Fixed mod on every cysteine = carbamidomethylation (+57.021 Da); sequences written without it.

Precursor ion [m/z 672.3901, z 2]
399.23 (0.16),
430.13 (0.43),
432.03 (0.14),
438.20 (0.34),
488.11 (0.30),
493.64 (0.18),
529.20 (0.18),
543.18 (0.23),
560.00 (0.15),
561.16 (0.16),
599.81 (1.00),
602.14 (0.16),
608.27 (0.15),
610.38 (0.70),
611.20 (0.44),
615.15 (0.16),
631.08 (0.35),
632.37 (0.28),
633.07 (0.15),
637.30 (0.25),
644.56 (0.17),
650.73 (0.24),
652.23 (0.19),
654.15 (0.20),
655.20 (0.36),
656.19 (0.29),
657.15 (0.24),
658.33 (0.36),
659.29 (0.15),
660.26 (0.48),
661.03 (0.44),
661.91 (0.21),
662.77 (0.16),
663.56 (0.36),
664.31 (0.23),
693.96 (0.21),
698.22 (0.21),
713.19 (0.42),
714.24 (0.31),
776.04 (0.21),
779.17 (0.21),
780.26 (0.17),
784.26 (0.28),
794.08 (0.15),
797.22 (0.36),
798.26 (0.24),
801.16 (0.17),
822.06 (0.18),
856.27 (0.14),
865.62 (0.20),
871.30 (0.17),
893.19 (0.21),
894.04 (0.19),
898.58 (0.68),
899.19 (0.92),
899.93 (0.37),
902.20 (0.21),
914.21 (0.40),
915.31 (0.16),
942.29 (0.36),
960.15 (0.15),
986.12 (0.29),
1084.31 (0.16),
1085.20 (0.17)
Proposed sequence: GACISAAGILGIIK
Assignment confidence: 0.98
Modified residues: only the fixed ones
Calculated monoisotopic mass: 1342.7643 Da
Share of listed intensity explained: 20%
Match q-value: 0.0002
Measured neutral mass: 1342.766 Da
Stretches of unproven order: G1-A2, C3-I4, S5-A6, G11-I12, I13-K14
Annotation: {"430.13": "y4", "543.18": "y5", "560.00": "b6", "608.27": "y12++", "631.08": "b7", "656.19": "y6", "713.19": "y7", "784.26": "y8", "801.16": "b9", "914.21": "b10", "915.31": "b10 isotope", "942.29": "y10", "1084.31": "b12"}

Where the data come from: The sample was digested using trypsin. Fragmentation used: CID. Fragment m/z values are accurate only to about 0.5.